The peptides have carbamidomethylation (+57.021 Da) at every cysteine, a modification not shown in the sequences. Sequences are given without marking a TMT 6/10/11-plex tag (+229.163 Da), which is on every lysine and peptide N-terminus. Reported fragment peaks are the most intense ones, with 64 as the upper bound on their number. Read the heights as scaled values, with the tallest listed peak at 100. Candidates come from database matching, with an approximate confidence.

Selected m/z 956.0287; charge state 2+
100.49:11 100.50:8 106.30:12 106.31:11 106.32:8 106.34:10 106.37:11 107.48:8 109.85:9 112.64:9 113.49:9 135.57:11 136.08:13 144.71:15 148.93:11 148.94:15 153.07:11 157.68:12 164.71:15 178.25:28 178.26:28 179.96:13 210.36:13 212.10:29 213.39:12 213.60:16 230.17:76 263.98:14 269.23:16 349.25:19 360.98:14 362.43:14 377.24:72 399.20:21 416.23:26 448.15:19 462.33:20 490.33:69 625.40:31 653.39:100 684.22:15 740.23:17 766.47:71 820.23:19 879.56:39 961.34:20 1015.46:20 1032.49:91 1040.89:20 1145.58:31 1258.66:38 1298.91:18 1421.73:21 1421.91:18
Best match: FLYLIPNYQNPSGR (90%)
Mods: only the fixed ones | Formula: C87[13C]4H136N21[15N]O23 | Theoretical neutral mass: 1910.0253 Da | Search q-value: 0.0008 | Protein: Putative transcriptional regulator, GntR family (Dhaf_3288, B8G2F6) | Residues: 163-176 | Organism: Desulfitobacterium hafniense | Measured neutral mass: 1910.043 Da
Marked peaks: 136.08 imm(Y), 212.10 int. PN, 230.17 cleaved tag, 349.25 a1, 377.24 b1, 399.20 y4-NH3, 416.23 y4, 462.33 a2, 490.33 b2, 625.40 a3, 653.39 b3, 766.47 b4, 879.56 b5, 1015.46 y9-NH3, 1032.49 y9, 1145.58 y10, 1258.66 y11, 1421.73 y12

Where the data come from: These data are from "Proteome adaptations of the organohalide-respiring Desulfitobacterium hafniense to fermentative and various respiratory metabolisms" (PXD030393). The sample was obtained from Desulfitobacterium hafniense DCB-2. Conditions of this sample: strain: DCB-2; material: cells; extract: OFF-Gel peptide fraction; fraction: 12. Cleaved with trypsin. Mass spectrometer Orbitrap Fusion Lumos, fragmentation HCD.